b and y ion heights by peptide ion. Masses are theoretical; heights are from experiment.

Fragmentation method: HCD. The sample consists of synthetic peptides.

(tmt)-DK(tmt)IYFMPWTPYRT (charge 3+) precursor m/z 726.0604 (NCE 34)
276.167[2] = y_2
345.197[22] = b_1
351.731[22] = b_2^2
408.273[35] = b_3^2
460.735[9] = y_7^2
489.805[83] = b_4^2
536.283[24] = y_4
563.339[100] = b_5^2
628.859[76] = b_6^2
637.330[15] = y_5
677.386[11] = b_7^2
702.455[4] = b_2
770.425[7] = b_8^2
815.539[4] = b_3
820.949[7] = b_9^2
823.410[9] = y_6
916.492[9] = y_12^2
920.462[46] = y_7
978.602[4] = b_4
1051.503[7] = y_8
1125.671[7] = b_5
1198.571[7] = y_9
1256.711[7] = b_6
1361.635[4] = y_10

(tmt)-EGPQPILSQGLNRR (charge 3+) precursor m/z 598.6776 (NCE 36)
166.114[1] = y_2^2
175.119[21] = y_1
308.188[3] = y_5^2
331.220[7] = y_2
359.213[11] = b_1
372.217[3] = y_6^2
415.733[5] = y_7^2
416.234[27] = b_2
472.275[5] = y_8^2
513.287[4] = b_3
577.344[13] = y_10^2
615.369[5] = y_5
641.346[100] = b_4
689.899[7] = y_12^2
718.410[31] = y_13^2
738.398[1] = b_5
743.427[3] = y_6
810.457[16] = b_13^2
830.459[12] = y_7
851.482[17] = b_6
943.543[9] = y_8
964.567[4] = b_7
1051.599[1] = b_8
1056.627[1] = y_9
1153.680[5] = y_10

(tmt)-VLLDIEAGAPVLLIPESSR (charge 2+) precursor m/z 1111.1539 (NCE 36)
329.239[31] = b_1
349.183[10] = y_3
442.323[29] = b_2
555.407[12] = b_3
575.278[30] = y_5
670.434[67] = b_4
688.362[9] = y_6
783.518[11] = b_5
912.560[34] = b_6
983.597[10] = b_7
1040.619[13] = b_8
1111.656[100] = b_9
1238.710[12] = y_12
1309.747[28] = y_13
1438.790[39] = y_14
1551.874[38] = y_15
1666.901[12] = y_16
1779.985[9] = y_17

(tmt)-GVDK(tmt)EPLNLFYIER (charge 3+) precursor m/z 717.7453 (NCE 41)
175.119[99] = y_1
287.192[26] = b_1
304.162[11] = y_2
386.260[17] = b_2
417.246[9] = y_3
429.776[16] = b_4^2
494.297[66] = b_5^2
501.287[72] = b_3
542.824[15] = b_6^2
580.309[13] = y_4
599.366[27] = b_7^2
656.387[100] = b_8^2
712.929[35] = b_9^2
727.377[12] = y_5
786.464[14] = b_10^2
825.974[12] = y_11^2
840.461[8] = y_6
858.545[2] = b_4
867.995[2] = b_11^2
883.488[2] = y_12^2
954.504[10] = y_7
987.588[3] = b_5
989.059[4] = b_13^2
1067.588[3] = y_8
1164.641[31] = y_9
1293.684[4] = y_10
1311.767[1] = b_8

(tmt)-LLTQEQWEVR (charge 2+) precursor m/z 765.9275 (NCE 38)
175.119[75] = y_1
274.187[100] = y_2
343.254[92] = b_1
403.230[7] = y_3
456.338[44] = b_2
557.386[22] = b_3
589.309[7] = y_4
685.445[19] = b_4
717.368[21] = y_5
814.487[23] = b_5
846.410[6] = y_6
942.546[25] = b_6
974.469[7] = y_7
1075.517[16] = y_8
1128.625[7] = b_7
1188.601[20] = y_9
1257.668[8] = b_8
1356.736[4] = b_9

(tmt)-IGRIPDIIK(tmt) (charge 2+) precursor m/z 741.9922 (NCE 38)
343.254[5] = b_1
376.276[100] = y_1
400.276[3] = b_2
441.274[5] = b_6^2
489.360[42] = y_2
556.377[8] = b_3
602.444[18] = y_3
814.524[11] = y_5
881.541[24] = b_6
927.608[3] = y_6

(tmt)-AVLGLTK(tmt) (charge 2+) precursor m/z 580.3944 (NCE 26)
301.207[62] = b_1
376.276[37] = y_1
400.276[88] = b_2
477.323[40] = y_2
513.360[76] = b_3
570.381[27] = b_4
590.407[24] = y_3
647.429[100] = y_4
683.465[41] = b_5
760.513[85] = y_5
784.513[18] = b_6
859.581[47] = y_6

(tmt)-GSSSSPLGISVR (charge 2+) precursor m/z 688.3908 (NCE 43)
175.119[91] = y_1
274.187[15] = y_2
287.192[19] = b_1
361.219[14] = y_3
374.224[16] = b_2
461.256[19] = b_3
474.303[5] = y_4
531.325[14] = y_5
548.288[38] = b_4
635.320[100] = b_5
644.409[4] = y_6
732.373[3] = b_6
741.462[26] = y_7
828.494[9] = y_8
845.457[24] = b_7
902.478[66] = b_8
915.526[8] = y_9
1002.558[7] = y_10
1015.562[11] = b_9
1089.590[7] = y_11
1102.594[4] = b_10
1201.663[14] = b_11

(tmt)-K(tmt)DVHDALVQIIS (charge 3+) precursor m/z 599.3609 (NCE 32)
110.071[2] = imm H
219.134[14] = y_2
351.731[3] = b_2^2
469.795[5] = b_4^2
527.308[23] = b_5^2
562.827[38] = b_6^2
619.369[78] = b_7^2
668.903[75] = b_8^2
702.455[3] = b_2
732.932[100] = b_9^2
789.474[11] = b_10^2